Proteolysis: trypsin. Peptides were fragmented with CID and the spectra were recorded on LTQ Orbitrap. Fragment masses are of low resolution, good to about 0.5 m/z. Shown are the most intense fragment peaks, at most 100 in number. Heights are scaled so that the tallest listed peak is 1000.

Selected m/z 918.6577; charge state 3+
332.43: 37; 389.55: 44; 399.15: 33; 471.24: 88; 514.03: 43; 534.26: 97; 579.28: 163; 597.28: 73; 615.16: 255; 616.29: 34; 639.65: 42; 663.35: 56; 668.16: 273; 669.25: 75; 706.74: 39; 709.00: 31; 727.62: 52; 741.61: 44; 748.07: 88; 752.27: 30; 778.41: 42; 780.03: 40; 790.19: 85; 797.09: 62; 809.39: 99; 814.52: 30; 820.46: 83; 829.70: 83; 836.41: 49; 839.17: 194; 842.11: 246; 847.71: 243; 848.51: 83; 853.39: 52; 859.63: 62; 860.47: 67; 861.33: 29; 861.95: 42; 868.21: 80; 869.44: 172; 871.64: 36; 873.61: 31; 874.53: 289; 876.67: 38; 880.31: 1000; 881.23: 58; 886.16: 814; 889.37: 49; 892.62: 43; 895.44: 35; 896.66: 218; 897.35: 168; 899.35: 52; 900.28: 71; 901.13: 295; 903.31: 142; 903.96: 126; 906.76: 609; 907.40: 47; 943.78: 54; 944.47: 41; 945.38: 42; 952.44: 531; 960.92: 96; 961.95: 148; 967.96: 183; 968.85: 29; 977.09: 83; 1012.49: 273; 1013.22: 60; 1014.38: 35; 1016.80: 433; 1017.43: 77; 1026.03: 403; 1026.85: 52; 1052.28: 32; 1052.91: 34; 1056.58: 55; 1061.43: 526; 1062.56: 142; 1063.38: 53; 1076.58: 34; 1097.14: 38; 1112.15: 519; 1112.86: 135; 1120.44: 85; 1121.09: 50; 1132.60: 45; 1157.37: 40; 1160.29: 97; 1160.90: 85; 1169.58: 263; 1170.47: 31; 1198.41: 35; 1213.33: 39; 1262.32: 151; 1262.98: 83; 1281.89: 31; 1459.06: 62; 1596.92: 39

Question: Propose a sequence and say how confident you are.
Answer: ETWDTAEEDS(ph)GT(ph)DSEYDESGKSR
Confidence: 0.95

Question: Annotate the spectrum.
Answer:
y5	534.26
y6	663.35
y7	778.41
y8 2+	471.24
y10	1157.37
y10 2+	579.28
y14 2+	839.17
y15 2+	896.66
y17 2+	1026.03
y18 2+	1061.43
y19 2+	1112.15
y20 2+	1169.58
y21 2+	1262.32
y21 3+	842.11
b15 2+	907.40
y15-H3PO4 2+	847.71
y16-H2O 2+	952.44
y17-H3PO4 2+	977.09
y17-H2O 2+	1016.80
y18-H3PO4 2+	1012.49
y20-H3PO4 2+	1120.44
b3-H2O	399.15
b5-H2O	615.16
b13-H2O 2+ or y14-H3PO4 2+	790.19
prec-H3PO4 3+	886.16
b5-H2O isotope	616.29

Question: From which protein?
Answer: Ubiquitin carboxyl-terminal hydrolase 47 (Usp47, Q8BY87), residues 1005 to 1027.

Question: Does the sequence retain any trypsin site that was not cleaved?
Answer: 1 found, after K21.